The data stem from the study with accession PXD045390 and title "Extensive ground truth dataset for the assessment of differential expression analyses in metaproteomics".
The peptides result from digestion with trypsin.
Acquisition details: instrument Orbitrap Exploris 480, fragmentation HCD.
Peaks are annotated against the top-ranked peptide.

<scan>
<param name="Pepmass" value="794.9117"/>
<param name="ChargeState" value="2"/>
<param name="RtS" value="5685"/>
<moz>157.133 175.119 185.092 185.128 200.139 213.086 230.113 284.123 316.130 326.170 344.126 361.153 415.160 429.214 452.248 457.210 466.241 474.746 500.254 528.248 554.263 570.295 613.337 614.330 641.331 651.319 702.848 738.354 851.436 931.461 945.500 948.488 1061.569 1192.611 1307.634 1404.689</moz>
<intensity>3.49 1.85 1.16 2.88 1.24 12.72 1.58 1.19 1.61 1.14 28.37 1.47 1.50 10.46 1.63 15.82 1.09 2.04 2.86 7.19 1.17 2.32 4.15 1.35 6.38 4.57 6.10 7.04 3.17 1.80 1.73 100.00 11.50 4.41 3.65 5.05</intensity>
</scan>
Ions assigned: 948.488: y8, 344.126: internal-PDM, 457.210: internal-PDML, 213.086: internal-PD, 1061.569: y9, 528.248: b5, 738.354: y6, 641.331: b6, 702.848: y12^2+, 1404.689: y12, 651.319: y5, 1192.611: y10, 613.337: a6, 1307.634: y11, 157.133: a2, 851.436: y7, 185.128: b2, 500.254: a5, 474.746: y8^2+, 175.119: y1, 931.461: y8-NH3, 415.160: internal-APDM, 284.123: internal-APD, 554.263: internal-PDMLP, 185.092: internal-PD-CO, 466.241: y3
Top candidate: LAPDMLPLSGQYQR - 99%
Mods: none; Theoretical neutral mass: 1587.8079 Da; Precursor mass error: +0.6 ppm; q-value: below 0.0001; Observed mass: 1587.809 Da; Residues whose order the peaks leave open: L1-A2, G10-Q11, Y12-Q13